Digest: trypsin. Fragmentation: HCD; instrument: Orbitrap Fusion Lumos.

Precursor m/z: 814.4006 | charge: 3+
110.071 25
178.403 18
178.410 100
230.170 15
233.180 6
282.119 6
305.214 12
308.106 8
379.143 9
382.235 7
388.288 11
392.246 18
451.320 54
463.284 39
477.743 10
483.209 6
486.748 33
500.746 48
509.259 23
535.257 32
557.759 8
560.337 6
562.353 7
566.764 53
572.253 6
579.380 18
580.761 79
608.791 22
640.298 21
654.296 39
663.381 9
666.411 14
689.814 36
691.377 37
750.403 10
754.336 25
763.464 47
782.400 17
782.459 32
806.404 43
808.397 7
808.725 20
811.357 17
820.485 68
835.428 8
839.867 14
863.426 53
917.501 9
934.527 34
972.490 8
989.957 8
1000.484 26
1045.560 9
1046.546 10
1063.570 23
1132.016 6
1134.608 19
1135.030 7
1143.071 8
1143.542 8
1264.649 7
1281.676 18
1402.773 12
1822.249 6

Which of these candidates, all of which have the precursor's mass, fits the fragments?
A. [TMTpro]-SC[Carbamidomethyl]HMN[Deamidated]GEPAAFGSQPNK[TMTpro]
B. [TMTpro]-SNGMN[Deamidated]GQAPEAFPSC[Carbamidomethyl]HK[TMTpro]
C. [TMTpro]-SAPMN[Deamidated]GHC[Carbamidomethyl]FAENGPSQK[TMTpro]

The answer is C, [TMTpro]-SAPMN[Deamidated]GHC[Carbamidomethyl]FAENGPSQK[TMTpro]. The b and y ion matches total 4 for A, 3 for B and 25 for C.

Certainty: 99%
Annotated peaks: {"110.071": "imm H", "305.214": "intact tag", "308.106": "internal C[Carbamidomethyl]F", "379.143": "internal C[Carbamidomethyl]FA", "382.235": "y4(2+)", "392.246": "b1", "451.320": "y1", "463.284": "b2", "500.746": "b7(2+)", "560.337": "b3", "562.353": "y2-NH3", "572.253": "b8-NH3(2+)", "579.380": "y2", "580.761": "b8(2+)", "654.296": "b9(2+)", "663.381": "a4", "666.411": "y3", "689.814": "b10(2+)", "691.377": "b4", "754.336": "b11(2+)", "763.464": "y4", "806.404": "b5", "808.397": "prec-H2O(3+)", "808.725": "prec-NH3(3+)", "811.357": "b12(2+)", "820.485": "y5", "835.428": "a6", "839.867": "b13(2+)", "863.426": "b6", "917.501": "y6-NH3", "934.527": "y6", "972.490": "a7", "989.957": "y15(2+)", "1000.484": "b7", "1045.560": "y7-H2O", "1046.546": "y7-NH3", "1063.570": "y7", "1134.608": "y8", "1264.649": "y9-NH3", "1281.676": "y9"}